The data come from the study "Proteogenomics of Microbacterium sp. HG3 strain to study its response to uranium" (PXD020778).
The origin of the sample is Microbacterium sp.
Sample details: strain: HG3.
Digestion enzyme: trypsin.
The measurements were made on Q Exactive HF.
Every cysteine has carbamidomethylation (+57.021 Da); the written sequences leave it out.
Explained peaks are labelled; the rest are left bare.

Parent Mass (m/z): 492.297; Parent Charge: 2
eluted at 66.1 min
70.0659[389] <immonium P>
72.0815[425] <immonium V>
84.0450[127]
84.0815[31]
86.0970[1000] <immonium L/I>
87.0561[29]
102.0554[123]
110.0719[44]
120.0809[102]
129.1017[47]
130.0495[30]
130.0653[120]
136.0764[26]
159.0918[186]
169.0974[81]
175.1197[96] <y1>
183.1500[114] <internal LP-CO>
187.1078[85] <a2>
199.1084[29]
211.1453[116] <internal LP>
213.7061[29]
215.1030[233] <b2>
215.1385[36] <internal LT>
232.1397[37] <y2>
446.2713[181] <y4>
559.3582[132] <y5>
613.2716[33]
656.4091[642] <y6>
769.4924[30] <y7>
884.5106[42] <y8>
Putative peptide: VDLPLTIGR
Probability correct: 99%
Mods: none
Monoisotopic mass: 982.5811 Da
Matched intensity: 77%
Backbone bonds with an ion: 7 of 8
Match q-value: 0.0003
Precursor neutral mass: 982.579 Da